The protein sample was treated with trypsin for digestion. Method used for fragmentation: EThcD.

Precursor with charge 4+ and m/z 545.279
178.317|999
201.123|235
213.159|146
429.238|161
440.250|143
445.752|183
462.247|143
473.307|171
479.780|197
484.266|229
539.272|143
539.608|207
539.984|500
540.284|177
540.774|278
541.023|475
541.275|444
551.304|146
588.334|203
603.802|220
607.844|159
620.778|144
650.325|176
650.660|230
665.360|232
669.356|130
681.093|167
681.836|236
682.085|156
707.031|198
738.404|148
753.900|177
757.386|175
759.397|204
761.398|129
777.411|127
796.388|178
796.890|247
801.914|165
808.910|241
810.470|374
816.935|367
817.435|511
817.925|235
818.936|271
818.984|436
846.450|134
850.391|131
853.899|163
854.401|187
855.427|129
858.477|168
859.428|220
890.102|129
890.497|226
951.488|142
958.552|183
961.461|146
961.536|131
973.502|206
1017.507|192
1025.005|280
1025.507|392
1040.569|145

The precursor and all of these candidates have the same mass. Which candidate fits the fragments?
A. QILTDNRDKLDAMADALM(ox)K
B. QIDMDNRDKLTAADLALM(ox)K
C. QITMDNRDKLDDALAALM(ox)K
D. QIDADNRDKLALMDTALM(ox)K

Candidate A, QILTDNRDKLDAMADALM(ox)K. The matched b, y, c and z ions number 18 for A, 8 for B, 7 for C and 9 for D.

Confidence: firm
Peak labels: y18^2 at 1025.507, z4 at 462.247, z8 at 850.391, z11^2 at 603.802, z14^2 at 796.388, z15^2 at 853.899, z18^2 at 1017.507, c4 at 473.307, c5 at 588.334, c7 at 858.477, c8 at 973.502, c9^2 at 551.304, c10^2 at 607.844, c11^2 at 665.360, c14^2 at 801.914, c15^2 at 859.428, c17^2 at 951.488, c18^2 at 1025.005, p-18^4 at 540.774, p-17^4 at 541.023, p-17^4 M+1 at 541.275, z14^2 M+1 at 796.890, z15^2 M+1 at 854.401